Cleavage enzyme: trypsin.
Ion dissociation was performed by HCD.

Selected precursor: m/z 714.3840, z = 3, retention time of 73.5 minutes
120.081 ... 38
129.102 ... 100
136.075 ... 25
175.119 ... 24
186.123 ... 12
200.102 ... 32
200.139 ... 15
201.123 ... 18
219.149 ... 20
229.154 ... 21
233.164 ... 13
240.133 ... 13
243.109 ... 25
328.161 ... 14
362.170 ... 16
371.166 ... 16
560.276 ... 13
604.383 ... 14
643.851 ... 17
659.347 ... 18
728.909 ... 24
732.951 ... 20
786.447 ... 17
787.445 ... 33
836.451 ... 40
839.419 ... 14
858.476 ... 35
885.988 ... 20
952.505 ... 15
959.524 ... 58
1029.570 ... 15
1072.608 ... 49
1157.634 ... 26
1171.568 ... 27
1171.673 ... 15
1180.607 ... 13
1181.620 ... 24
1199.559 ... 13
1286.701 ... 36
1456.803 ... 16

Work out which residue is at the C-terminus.
Arginine, i.e. R.

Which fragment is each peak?
175.119 -> y1 +R; 560.276 -> y5; 659.347 -> y6 +V; 787.445 -> y7 +K; 858.476 -> y8 +A; 959.524 -> y9 +T; 1072.608 -> y10 +L; 1171.673 -> y11 +V; 1286.701 -> y12 +D; 643.851 -> y12++; 1456.803 -> y14 +GL; 728.909 -> y14++; 836.451 -> y16++ +SQ; 885.988 -> y17++ +V; 243.109 -> b2 +(carb)-AQ; 371.166 -> b3 +Q; 200.139 -> internal AK

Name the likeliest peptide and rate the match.
(carb)-AQQVSQGLDVLTAKVENAAR (0.99)

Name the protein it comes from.
Vinculin (VCL, P18206), residues 353 to 372.